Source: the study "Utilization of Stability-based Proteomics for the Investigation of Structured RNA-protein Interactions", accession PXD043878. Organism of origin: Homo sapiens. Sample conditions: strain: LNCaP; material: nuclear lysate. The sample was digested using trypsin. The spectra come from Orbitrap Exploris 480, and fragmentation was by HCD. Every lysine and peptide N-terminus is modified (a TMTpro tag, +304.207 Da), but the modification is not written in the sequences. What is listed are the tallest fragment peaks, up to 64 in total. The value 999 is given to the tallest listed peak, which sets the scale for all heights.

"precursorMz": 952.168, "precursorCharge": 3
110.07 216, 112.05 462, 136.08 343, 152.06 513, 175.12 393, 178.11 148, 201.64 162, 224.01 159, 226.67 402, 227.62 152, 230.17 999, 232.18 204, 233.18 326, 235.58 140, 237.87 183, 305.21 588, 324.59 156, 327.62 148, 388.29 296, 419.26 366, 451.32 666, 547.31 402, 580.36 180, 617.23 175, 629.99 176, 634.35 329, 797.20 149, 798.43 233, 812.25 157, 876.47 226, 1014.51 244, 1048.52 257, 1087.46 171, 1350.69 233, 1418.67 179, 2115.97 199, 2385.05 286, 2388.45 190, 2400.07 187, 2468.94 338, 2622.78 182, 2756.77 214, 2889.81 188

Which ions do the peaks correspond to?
[(451.32, "y1 +K"), (580.36, "y2 +E"), (798.43, "y4 +MS"), (1014.51, "y6 +SE"), (419.26, "b1 +N"), (547.31, "b2 +Q"), (634.35, "b3 +S"), (876.47, "b5 +LE"), (1048.52, "b7 +GD"), (305.21, "tag ion")]

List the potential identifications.
NQSLEGDTTKGTSEMSEK (almost certain, 99%)

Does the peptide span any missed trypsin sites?
1 found, after K10.

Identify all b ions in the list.
b1, b2, b3, b5 and b7.

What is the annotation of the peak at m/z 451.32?
Assignment for m/z 451.32: y1, i.e. the last residue (K), charge 1+.

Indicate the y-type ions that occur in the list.
y1, y2, y4 and y6.